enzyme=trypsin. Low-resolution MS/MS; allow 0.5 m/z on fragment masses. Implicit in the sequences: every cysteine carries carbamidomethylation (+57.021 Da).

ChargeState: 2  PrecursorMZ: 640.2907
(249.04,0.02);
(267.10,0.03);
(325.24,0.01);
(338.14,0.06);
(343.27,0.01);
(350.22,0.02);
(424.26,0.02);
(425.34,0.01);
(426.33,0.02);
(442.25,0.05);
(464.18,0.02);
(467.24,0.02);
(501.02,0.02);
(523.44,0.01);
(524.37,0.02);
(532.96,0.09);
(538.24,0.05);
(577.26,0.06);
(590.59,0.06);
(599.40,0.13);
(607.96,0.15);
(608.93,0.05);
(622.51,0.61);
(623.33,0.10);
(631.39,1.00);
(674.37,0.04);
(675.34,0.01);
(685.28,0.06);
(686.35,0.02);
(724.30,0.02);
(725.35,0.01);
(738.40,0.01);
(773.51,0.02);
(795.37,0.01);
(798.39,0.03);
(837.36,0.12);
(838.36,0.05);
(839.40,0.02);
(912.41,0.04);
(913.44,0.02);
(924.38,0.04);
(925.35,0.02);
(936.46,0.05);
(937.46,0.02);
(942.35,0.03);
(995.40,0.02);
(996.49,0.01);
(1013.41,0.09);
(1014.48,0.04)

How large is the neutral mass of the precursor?
In daltons, 1278.567, from (m/z − 1.00728) × 2.

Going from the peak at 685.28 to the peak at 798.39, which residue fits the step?
The match is leucine or isoleucine (L/I): gap 113.11, residue mass 113.08.

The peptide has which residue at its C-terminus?
Arginine, R.

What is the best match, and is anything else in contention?
EHTNLM[Oxidation]AEYR [0.99]

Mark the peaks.
b2-H2O: 249.04
b2: 267.10
y2: 338.14
y3: 467.24
y4: 538.24
b5-H2O: 577.26
precursor-H2O²⁺: 631.39
y5: 685.28
y5 iso1: 686.35
b6-H2O: 724.30
y6: 798.39
y7: 912.41
y7 iso1: 913.44
b8-H2O: 924.38
b8: 942.35
y8-H2O: 995.40
y8: 1013.41
y8 iso1: 1014.48

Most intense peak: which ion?
The peak at m/z 631.39 belongs to precursor-H2O²⁺, i.e. the whole peptide after loss of water.